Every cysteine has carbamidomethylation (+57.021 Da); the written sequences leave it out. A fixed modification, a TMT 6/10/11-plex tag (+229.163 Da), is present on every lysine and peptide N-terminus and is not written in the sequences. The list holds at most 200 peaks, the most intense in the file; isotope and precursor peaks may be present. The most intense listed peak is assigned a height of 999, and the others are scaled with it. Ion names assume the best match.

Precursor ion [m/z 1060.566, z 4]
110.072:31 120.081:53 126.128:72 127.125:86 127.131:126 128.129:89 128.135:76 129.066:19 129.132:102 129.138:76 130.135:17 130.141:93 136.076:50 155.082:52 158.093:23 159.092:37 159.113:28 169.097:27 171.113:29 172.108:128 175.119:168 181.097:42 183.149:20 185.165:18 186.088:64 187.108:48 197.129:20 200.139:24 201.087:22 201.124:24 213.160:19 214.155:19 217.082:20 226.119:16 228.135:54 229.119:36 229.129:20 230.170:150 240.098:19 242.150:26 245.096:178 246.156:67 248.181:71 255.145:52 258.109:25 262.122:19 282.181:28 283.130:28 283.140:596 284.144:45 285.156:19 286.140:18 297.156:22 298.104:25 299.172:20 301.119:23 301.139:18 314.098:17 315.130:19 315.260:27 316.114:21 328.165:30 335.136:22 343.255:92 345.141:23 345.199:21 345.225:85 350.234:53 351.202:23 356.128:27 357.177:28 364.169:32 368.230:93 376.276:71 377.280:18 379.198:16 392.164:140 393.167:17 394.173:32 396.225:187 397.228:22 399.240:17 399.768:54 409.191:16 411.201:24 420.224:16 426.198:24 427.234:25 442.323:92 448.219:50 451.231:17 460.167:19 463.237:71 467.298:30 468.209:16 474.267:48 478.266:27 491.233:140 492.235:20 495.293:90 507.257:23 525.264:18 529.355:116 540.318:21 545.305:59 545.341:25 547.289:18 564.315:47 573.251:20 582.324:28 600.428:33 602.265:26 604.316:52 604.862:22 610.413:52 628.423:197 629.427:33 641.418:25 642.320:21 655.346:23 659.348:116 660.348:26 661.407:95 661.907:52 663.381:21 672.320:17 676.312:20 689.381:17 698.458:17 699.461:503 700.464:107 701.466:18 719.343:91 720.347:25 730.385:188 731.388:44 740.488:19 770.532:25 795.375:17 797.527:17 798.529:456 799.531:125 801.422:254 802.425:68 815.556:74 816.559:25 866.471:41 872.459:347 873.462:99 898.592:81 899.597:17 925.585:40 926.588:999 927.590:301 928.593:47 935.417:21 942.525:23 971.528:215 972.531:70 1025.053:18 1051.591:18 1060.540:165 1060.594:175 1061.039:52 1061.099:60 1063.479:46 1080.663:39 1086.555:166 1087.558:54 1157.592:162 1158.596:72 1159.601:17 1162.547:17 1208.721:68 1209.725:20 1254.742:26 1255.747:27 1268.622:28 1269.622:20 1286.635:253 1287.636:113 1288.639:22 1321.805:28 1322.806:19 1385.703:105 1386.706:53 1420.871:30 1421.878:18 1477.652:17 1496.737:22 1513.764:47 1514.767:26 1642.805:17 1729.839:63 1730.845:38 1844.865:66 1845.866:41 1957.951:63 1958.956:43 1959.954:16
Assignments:
175.12,y1
246.16,y2
345.23,y3
474.27,y4
545.31,y5
659.35,y6
730.39,y7
801.42,y8
872.46,y9
971.53,y10
1086.56,y11
1157.59,y12
1286.64,y13
1385.70,y14
1513.76,y15
1642.81,y16
1729.84,y17
1844.87,y18
1957.95,y19
343.26,b1
442.32,b2
529.36,b3
628.42,b4
699.46,b5
798.53,b6
926.59,b7
1080.66,b9
1208.72,b10
1321.81,b11
1420.87,b12
158.09,y1-NH3
229.13,y2-NH3
642.32,y6-NH3
1268.62,y13-H2O
1496.74,y15-NH3
610.41,b4-H2O
315.26,a1
600.43,a4
770.53,a6
898.59,a7
155.08,int PG
159.11,int VS-CO
169.10,int VS-H2O
171.11,int VA
185.17,int IV-CO
186.09,int GQ
187.11,int VS
200.14,int VQ-CO
201.09,int EA
201.12,int LD-CO
213.16,int IV
214.16,int QI-CO
217.08,int SE
226.12,int QP
228.14,int VQ
229.12,int LD
240.10,int EQ-H2O
242.15,int QI
245.10,int PM[Oxidation]
258.11,int EQ
283.14,int QPG
285.16,int VGQ
286.14,int ADV
298.10,int EAD-H2O
299.17,int AVQ
315.13,int NAE
316.11,int EAD
345.14,int SEQ
357.18,int EQV
392.16,int PM[Oxidation]F
396.23,int AVQP
411.20,int QPGQ
460.17,int DSEQ
491.23,int PM[Oxidation]FV
495.29,int PGQIV
582.32,int PGQIVS
604.32,int PM[Oxidation]FVL
719.34,int PM[Oxidation]FVLD
120.08,imm. F
230.17,intact tag
126.13,tag reporter
127.13,tag reporter
127.13,tag reporter
128.13,tag reporter
128.14,tag reporter
129.13,tag reporter
129.14,tag reporter
130.14,tag reporter
130.14,tag reporter
284.14,int QPG+i
393.17,int PM[Oxidation]F+i
397.23,int AVQP+i
492.24,int PM[Oxidation]FV+i
629.43,b4+i
660.35,y6+i
700.46,b5+i
701.47,b5+2i
720.35,int PM[Oxidation]FVLD+i
731.39,y7+i
799.53,b6+i
802.43,y8+i
873.46,y9+i
899.60,a7+i
927.59,b7+i
928.59,b7+2i
972.53,y10+i
1087.56,y11+i
1158.60,y12+i
1159.60,y12+2i
1209.73,b10+i
1269.62,y13-H2O+i
1287.64,y13+i
1288.64,y13+2i
1322.81,b11+i
1386.71,y14+i
1421.88,b12+i
1514.77,y15+i
1730.85,y17+i
1845.87,y18+i
1958.96,y19+i
1959.95,y19+2i
Sequence: IVSVAVQPGQIVSVGQPM[Oxidation]FVLDSEQVEADVAAANAEVAR, 0.99
Modified residues: oxidation on M18
Theoretical neutral mass: 4238.2096 Da
Bonds covered: 30 of 38
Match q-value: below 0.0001
Protein match: Secretion protein HlyD (Synpcc7942_2368, Q31KM1)
Species: Synechococcus elongatus

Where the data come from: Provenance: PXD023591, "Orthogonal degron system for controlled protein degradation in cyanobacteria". The sample was obtained from Synechococcus elongatus PCC 7942 = FACHB-805. Acetone precipitation, TFE-assisted reduction/alkylation, trypsin/LysC digestion, C18 StageTip cleanup, TMT labelling and pooling; nanoLC C18 125-min gradient on Q Exactive HF-X, top-15 HCD DDA. Recorded for this sample: strain: PCC 7942; method: TMT labelling, nanoLC-MS/MS Q Exactive HF-X, HCD DDA; mixed conditions: uninduced, 2 h induced, 4 h induced degron system (3 replicates each). Protease: trypsin.